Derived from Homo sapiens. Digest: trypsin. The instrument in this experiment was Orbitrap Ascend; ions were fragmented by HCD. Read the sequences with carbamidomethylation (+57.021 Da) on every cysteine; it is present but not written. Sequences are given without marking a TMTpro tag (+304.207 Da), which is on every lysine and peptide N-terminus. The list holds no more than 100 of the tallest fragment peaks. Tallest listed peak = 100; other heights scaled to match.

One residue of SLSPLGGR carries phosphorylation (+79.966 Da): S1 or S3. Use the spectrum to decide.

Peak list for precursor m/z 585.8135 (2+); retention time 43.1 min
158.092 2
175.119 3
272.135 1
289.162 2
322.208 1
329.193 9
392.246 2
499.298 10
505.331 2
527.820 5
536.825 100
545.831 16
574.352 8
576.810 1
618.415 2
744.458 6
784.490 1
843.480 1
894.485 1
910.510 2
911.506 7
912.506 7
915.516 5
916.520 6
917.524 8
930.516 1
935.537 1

Assigned site S3: SLS(ph)PLGGR. Fits S3, not S1: b1 at 392.246 and b2 at 505.331.

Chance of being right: 0.98
Fragment assignments: y1-NH3 = 158.092, y1 = 175.119, y3-NH3 = 272.135, y3 = 289.162, b1 = 392.246, y5 = 499.298, b2 = 505.331, parent-H3PO4 2+ = 536.825, b3-H3PO4 = 574.352, parent-H2O 2+ = 576.810, b5-H3PO4 = 784.490